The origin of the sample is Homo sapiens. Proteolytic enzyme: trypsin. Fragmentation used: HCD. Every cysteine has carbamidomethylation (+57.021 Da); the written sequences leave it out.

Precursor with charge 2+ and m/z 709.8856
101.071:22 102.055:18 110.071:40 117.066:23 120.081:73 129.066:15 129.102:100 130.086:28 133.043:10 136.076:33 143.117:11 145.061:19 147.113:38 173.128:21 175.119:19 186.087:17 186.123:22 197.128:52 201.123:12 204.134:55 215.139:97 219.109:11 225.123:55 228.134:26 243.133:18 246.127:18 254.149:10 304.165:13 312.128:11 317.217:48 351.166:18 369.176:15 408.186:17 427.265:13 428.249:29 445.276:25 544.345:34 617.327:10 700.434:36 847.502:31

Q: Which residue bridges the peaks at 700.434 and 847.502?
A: Measured gap 147.068 versus residue mass 147.068: a match to phenylalanine (F).

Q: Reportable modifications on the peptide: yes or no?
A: No, none.

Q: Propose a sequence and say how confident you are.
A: ELGSGQFGVVQLGK
Probability: 99%

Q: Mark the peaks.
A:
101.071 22 immonium Q
102.055 18 a1
110.071 40 ?
117.066 23 internal GS-CO
120.081 73 immonium F
129.066 15 ?
129.102 100 y1-H2O
130.086 28 y1-NH3
133.043 10 ?
136.076 33 ?
143.117 11 ?
145.061 19 internal GS
147.113 38 y1
173.128 21 ?
175.119 19 ?
186.087 17 internal GQ
186.123 22 y2-H2O
197.128 52 ?
201.123 12 ?
204.134 55 y2
215.139 97 a2
219.109 11 ?
225.123 55 b2-H2O
228.134 26 internal VQ
243.133 18 b2
246.127 18 ?
254.149 10 ?
304.165 13 internal FGV
312.128 11 ?
317.217 48 y3
351.166 18 ?
369.176 15 b4-H2O
408.186 17 ?
427.265 13 y4-H2O
428.249 29 y4-NH3
445.276 25 y4
544.345 34 y5
617.327 10 ?
700.434 36 y7
847.502 31 y8